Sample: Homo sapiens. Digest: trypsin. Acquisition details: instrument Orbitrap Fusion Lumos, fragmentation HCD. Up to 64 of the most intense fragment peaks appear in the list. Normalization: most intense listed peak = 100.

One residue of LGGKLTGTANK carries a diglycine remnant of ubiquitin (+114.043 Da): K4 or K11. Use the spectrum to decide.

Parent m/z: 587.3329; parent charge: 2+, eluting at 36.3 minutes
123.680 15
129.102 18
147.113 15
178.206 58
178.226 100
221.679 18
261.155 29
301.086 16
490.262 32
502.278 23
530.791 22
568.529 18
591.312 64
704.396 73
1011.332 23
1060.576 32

The evidence from y5 at 490.262, y6 at 591.312 and y7 at 704.396 fits K4 and not K11. The site turns out to be K4: LGGK[+114.0429]LTGTANK.

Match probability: 99%
Fragment ions:
147.113 → y1
261.155 → y2
490.262 → y5
591.312 → y6
704.396 → y7
502.278 → y9++
1060.576 → y10
530.791 → y10++
129.102 → y1-H2O